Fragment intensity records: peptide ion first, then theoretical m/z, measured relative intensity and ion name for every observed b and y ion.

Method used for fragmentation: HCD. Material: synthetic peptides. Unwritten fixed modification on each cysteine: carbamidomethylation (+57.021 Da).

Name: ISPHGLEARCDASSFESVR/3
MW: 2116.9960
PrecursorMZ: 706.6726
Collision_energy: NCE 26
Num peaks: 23
175.119 109 y1
201.123 187 b2
361.219 34 y3
435.235 129 b4
490.262 18 y4
492.257 24 b5
618.793 68 b11^2
654.312 85 b12^2
657.299 100 y11^2
692.817 439 y12^2
697.828 89 b13^2
724.362 36 y6
734.383 83 b7
757.339 150 y13^2
811.394 73 y7
813.881 122 y14^2
814.878 88 b15^2
842.391 999 y15^2
879.399 31 b16^2
882.432 112 y8
910.921 374 y16^2
959.447 667 y17^2
1002.963 100 y18^2

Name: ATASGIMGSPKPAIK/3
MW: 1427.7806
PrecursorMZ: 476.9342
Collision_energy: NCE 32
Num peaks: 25
147.113 303 y1
173.092 762 b2
244.129 10 b3
260.197 93 y2
327.221 65 y6^2
331.161 23 b4
331.234 20 y3
370.737 45 y7^2
399.248 96 y8^2
428.287 602 y4
464.768 504 y9^2
501.258 33 b11^2
521.310 151 y10^2
549.821 439 y11^2
556.382 49 y5
593.337 795 y12^2
628.855 636 y13^2
653.434 562 y6
679.379 113 y14^2
740.466 194 y7
797.488 999 y8
928.528 972 y9
1041.613 31 y10
1098.634 65 y11
1185.666 25 y12

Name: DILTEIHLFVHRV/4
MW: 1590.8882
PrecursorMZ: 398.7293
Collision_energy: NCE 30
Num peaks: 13
118.086 138 y1
229.118 434 b2
411.246 201 y3
417.572 156 y10^3
454.267 511 y7^2
455.266 58 y11^3
510.315 151 y4
510.809 304 y8^2
575.330 343 y9^2
625.854 999 y10^2
657.383 348 y5
770.467 405 y6
907.526 100 y7

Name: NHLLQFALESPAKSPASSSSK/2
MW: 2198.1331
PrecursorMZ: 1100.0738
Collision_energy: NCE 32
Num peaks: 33
147.113 13 y1
234.145 40 y2
252.109 999 b2
321.177 60 y3
365.193 868 b3
408.209 97 y4
478.277 398 b4
495.241 143 y5
606.336 321 b5
663.331 576 y7
750.363 345 y8
753.404 290 b6
824.441 270 b7
878.458 96 y9
917.981 34 y18^2
937.525 182 b8
949.495 34 y10
974.523 71 y19^2
1043.052 52 y20^2
1046.548 384 y11
1066.568 206 b9
1133.580 333 y12
1153.600 123 b10
1262.622 193 y13
1321.690 50 b12
1375.706 209 y14
1446.743 205 y15
1449.785 27 b13
1536.817 29 b14
1593.812 219 y16
1721.870 133 y17
1834.954 114 y18
1948.039 28 y19

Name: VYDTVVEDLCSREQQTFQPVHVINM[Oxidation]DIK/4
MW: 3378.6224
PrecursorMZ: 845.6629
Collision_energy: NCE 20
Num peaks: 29
147.113 23 y1
260.197 84 y2
263.139 201 b2
378.166 146 b3
479.214 162 b4
578.282 182 b5
591.321 47 y10^2
677.350 63 b6
728.884 20 y12^2
729.372 50 y18^3
779.408 42 y13^2
782.716 60 y19^3
806.393 37 b7
820.411 88 y20^3
843.438 44 y14^2
847.888 18 b14^2
858.753 178 y21^3
901.767 341 y22^3
907.467 23 y15^2
911.917 24 b15^2
934.790 999 y23^3
967.813 189 y24^3
985.514 26 y8
1001.495 215 y25^3
1034.504 102 b9
1039.838 588 y26^3
1040.818 543 b26^3
1094.192 89 y27^3
1181.635 34 y10

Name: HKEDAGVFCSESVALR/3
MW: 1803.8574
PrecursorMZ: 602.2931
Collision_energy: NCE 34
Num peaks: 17
175.119 567 y1
266.161 63 b2
288.203 105 y2
359.240 212 y3
369.182 144 b7^2
458.309 143 y4
510.231 68 b4
545.341 519 y5
581.268 83 b5
638.289 283 b6
648.324 150 y12^2
674.383 369 y6
737.358 473 b7
761.415 999 y7
884.426 158 b8
921.446 691 y8
1068.514 225 y9

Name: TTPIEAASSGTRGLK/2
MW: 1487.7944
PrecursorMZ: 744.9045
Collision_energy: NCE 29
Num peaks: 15
147.113 63 y1
203.103 43 b2
538.788 44 y11^2
542.282 18 b5
595.330 19 y12^2
631.389 46 y6
643.857 999 y13^2
694.381 33 y14^2
718.421 42 y7
805.453 126 y8
876.490 107 y9
947.527 116 y10
1076.569 149 y11
1189.654 16 y12
1286.706 87 y13

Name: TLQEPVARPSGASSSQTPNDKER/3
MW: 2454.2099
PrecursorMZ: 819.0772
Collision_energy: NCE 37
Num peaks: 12
175.119 105 y1
215.139 122 b2
343.198 103 b3
432.257 10 y3
472.240 51 b4
858.917 558 y16^2
859.427 329 y7
894.435 252 y17^2
943.969 80 y18^2
992.496 999 y19^2
1057.017 126 y20^2
1121.046 59 y21^2

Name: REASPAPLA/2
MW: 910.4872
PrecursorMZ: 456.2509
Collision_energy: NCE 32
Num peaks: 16
203.139 28 y2
222.614 1 b4^2
271.140 32 b5^2
286.151 2 b2
300.192 159 y3
306.659 24 b6^2
355.185 41 b7^2
357.188 5 b3
371.229 2 y4
411.727 2 b8^2
444.220 49 b4
468.282 1 y5
541.273 15 b5
612.310 999 b6
709.363 1 b7
822.447 13 b8

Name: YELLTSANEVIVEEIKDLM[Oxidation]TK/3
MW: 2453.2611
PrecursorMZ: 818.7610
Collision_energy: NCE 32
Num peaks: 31
147.113 20 y1
248.160 45 y2
293.113 999 b2
395.196 43 y3
406.197 392 b3
432.747 7 y7^2
508.280 64 y4
519.281 36 b4
611.323 28 y10^2
620.329 16 b5
623.307 83 y5
667.865 32 y11^2
717.400 36 y12^2
751.402 91 y6
781.921 14 y13^2
838.942 56 y14^2
864.486 50 y7
874.461 76 y15^2
917.977 140 y16^2
968.501 311 y17^2
974.002 10 b17^2
993.529 101 y8
1021.484 8 b9
1025.043 128 y18^2
1081.585 70 y19^2
1122.571 137 y9
1221.640 184 y10
1334.724 176 y11
1433.792 54 y12
1562.835 14 y13
1676.878 24 y14

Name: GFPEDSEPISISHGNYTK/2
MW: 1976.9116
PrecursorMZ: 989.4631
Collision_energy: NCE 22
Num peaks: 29
147.113 12 y1
205.097 11 b2
248.160 30 y2
411.224 14 y3
431.193 18 b4
525.267 11 y4
546.219 39 b5
582.288 40 y5
633.251 30 b6
716.857 56 y13^2
719.347 41 y6
762.294 108 b7
774.370 47 y14^2
806.379 132 y7
887.418 999 y16^2
916.410 22 b17^2
919.463 15 y8
960.952 13 y17^2
972.431 56 b9
1006.495 94 y9
1059.463 12 b10
1119.579 14 y10
1172.547 29 b11
1216.632 344 y11
1345.675 26 y12
1396.638 16 b13
1432.707 63 y13
1547.734 33 y14
1730.766 11 b16

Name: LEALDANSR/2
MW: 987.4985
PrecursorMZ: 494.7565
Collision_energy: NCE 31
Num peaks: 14
175.119 33 y1
243.134 513 b2
262.151 18 y2
314.171 188 b3
338.175 15 y6^2
373.693 2 y7^2
376.194 46 y3
427.255 2 b4
447.231 308 y4
542.282 2 b5
562.258 448 y5
675.342 288 y6
746.379 999 y7
875.422 199 y8